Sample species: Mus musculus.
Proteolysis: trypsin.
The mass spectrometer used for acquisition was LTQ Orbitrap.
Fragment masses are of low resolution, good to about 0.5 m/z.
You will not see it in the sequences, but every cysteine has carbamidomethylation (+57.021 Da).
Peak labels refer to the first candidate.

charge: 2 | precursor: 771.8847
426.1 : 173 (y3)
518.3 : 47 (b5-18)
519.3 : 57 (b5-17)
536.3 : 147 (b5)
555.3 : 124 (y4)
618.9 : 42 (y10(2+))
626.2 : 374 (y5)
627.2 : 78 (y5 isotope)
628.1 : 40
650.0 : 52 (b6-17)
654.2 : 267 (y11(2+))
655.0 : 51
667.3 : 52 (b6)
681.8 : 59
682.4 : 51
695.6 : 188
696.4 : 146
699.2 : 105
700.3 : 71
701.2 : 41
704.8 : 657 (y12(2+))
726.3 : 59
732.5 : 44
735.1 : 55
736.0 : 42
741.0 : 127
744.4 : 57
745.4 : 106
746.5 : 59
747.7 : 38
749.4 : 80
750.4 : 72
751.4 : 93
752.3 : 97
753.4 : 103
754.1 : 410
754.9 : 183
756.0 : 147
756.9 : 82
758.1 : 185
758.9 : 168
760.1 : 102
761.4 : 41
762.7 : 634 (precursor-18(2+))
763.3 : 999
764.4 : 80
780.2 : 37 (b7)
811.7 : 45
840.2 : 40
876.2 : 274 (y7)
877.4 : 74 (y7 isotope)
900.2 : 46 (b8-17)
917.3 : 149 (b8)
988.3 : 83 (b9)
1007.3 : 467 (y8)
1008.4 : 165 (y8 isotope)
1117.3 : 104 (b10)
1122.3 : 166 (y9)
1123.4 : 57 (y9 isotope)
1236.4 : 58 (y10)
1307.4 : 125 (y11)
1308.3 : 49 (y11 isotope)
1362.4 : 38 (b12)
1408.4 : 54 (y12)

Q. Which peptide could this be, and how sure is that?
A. K[Label:13C(6)]TANDMIHAENMR[Label:13C(6)]
Conf.: confident, 99%
Runners-up: nothing close

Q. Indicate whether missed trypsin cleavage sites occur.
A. No missed cleavages.

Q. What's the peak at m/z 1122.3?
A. Peak m/z 1122.3 -> y9: the last 9 residues (DMIHAENMR), charge 1+.

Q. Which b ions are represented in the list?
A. b5, b6, b7, b8, b9, b10 and b12.